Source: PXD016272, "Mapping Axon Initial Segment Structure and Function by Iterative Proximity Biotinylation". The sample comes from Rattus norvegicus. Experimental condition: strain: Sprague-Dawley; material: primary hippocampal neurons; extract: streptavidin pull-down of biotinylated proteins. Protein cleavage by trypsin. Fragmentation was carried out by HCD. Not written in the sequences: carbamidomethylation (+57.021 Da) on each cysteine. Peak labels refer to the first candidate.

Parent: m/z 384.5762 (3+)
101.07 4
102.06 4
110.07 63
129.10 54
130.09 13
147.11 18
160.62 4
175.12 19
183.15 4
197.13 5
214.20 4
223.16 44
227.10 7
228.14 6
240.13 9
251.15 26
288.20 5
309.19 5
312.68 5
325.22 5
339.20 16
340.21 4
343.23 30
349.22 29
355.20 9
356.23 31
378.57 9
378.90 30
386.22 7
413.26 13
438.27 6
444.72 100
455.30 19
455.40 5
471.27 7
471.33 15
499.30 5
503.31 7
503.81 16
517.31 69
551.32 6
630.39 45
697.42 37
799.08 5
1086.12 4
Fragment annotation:
- 147.11: y1
- 343.23: y3
- 471.33: y4
- 697.42: y6
- 349.22: y6^2
- 356.23: b3
- 455.30: b4
- 503.31: b9^2
- 129.10: y1-H2O
- 130.09: y1-NH3
- 325.22: y3-H2O
- 340.21: y6-H2O^2
- 503.81: y9-NH3^2
- 240.13: b2-NH3
- 339.20: b3-NH3
- 438.27: b4-NH3
- 378.57: precursor-H2O^3
- 378.90: precursor-NH3^3
- 355.20: internal PEK
- 551.32: internal PEKPV
- 101.07: imm Q
- 102.06: imm E
Ranking:
- KQVVPEKPVK, probability 99%
Elemental formula: C53H94N14O14; Monoisotopic mass: 1150.7074 Da; Precursor mass error: -0.5 ppm; Share of listed intensity explained: 45%; Source protein: Activated RNA polymerase II transcriptional coactivator p15 (Sub1, Q63396); Position in protein: 29-38; Species: Rattus norvegicus; Neutral mass: 1150.707 Da